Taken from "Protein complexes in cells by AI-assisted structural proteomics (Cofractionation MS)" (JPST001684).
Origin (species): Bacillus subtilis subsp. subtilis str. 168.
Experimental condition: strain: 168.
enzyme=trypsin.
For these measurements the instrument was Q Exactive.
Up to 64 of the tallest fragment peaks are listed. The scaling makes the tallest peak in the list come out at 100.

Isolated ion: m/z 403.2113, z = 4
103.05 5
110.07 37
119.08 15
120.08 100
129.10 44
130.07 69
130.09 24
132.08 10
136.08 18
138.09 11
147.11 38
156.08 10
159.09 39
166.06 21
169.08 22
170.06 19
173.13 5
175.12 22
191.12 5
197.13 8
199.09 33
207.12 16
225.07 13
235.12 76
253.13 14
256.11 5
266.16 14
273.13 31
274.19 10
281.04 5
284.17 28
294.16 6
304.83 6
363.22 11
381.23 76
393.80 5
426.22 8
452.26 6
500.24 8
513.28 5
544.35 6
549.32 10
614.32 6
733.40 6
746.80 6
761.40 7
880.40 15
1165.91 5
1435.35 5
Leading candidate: NWTQIRDFPAPHK, fairly confident
Formula: C74H108N22O19 | Monoisotopic mass: 1608.8161 Da | Matched intensity: 58% | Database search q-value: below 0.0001 | Neutral mass: 1608.816 Da | Residues the ladder does not order: N1-F8
Annotated peaks:
110.07  immonium H
120.08  immonium F
129.10  y1-H2O
130.09  y1-NH3
147.11  y1
159.09  immonium W
191.12  y3^2
207.12  int(PH-CO)
235.12  int(PH)
266.16  y2-H2O
273.13  a2
284.17  y2
363.22  y3-H2O
381.23  y3
452.26  y4
513.28  int(QIRD)
549.32  y5